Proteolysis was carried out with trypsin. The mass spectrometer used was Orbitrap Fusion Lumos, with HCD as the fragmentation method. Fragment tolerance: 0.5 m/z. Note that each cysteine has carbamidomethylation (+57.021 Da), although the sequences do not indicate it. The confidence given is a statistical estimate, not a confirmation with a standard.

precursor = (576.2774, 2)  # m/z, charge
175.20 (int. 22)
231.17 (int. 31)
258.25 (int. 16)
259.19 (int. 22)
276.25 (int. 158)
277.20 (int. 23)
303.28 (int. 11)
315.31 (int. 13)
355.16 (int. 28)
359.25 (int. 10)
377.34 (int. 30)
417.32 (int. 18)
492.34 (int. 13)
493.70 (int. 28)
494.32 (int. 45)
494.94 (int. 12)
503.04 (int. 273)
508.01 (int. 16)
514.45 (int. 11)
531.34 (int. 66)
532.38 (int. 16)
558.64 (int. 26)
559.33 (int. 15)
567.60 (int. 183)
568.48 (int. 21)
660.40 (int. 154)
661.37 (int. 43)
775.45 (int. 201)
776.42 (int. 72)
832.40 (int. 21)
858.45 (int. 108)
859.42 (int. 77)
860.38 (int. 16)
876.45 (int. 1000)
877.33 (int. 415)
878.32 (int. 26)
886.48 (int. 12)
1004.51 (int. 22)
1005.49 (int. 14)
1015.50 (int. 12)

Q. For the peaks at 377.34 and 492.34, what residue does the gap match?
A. Observed 115.00, residue mass 115.03, matched to aspartate (D).

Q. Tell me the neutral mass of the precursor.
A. From (m/z − 1.00728) × 2 we get 1150.540 Da.

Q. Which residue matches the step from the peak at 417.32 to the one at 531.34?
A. The gap comes to 114.02. The residue that fits is asparagine (N), residue mass 114.04.

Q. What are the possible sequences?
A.
- FKTDENNQR (99%)

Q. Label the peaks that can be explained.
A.
175.20  y1
258.25  b2-H2O
259.19  b2-NH3
276.25  b2
303.28  y2
359.25  b3-H2O
377.34  b3
417.32  y3
492.34  b4
503.04  y8++
531.34  y4
532.38  y4 isotope
567.60  p-H2O++
660.40  y5
661.37  y5 isotope
775.45  y6
776.42  y6 isotope
832.40  b7-NH3
858.45  y7-H2O
876.45  y7
877.33  y7 isotope
1004.51  y8
1005.49  y8 isotope

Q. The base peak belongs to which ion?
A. m/z 876.45 is due to y7, that is, the last 7 residues (TDENNQR), charge 1+.

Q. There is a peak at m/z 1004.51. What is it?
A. That's y8 at m/z 1004.51, in other words the last 8 residues (KTDENNQR), charge 1+.

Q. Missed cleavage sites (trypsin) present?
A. Missed cleavage count: 1; located after K2.